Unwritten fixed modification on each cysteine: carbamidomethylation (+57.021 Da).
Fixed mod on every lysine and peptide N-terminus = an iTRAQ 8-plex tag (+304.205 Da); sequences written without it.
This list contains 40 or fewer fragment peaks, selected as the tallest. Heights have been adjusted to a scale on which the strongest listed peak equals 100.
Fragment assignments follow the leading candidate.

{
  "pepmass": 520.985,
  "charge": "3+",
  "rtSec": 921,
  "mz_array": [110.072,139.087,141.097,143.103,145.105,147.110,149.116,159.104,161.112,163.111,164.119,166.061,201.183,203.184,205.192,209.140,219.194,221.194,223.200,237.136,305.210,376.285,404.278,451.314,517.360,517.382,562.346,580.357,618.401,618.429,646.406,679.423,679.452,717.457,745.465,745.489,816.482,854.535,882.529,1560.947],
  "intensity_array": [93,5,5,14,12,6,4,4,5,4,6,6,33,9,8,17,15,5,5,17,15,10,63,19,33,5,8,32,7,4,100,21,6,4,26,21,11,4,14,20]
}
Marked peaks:
* 110.072 = Imm-H
* 209.140 = int VH-CO
* 237.136 = int VH
* 305.210 = whole tag
* 376.285 = a1
* 404.278 = b1
* 451.314 = y1
* 517.360 = b2
* 562.346 = y2-H2O
* 580.357 = y2
* 618.401 = a3
* 646.406 = b3
* 679.423 = y3
* 745.465 = b4
* 816.482 = y4
* 854.535 = a5
* 882.529 = b5
* 1560.947 = prec
Hits:
1. VLEVHVEK | 99%
Modifications: only the fixed ones
Molecular formula: C57[13C]14H121N17[15N]2O19
Calculated monoisotopic mass: 1559.9497 Da
Explained intensity: 73%
Cleavages seen: 7 of 7
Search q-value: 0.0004
Measured neutral mass: 1559.933 Da
Stretches of unproven order: none

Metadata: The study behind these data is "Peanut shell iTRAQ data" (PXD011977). The sample analysed here came from Arachis hypogaea. Enzyme used for proteolysis: trypsin. Data acquired on TripleTOF 5600.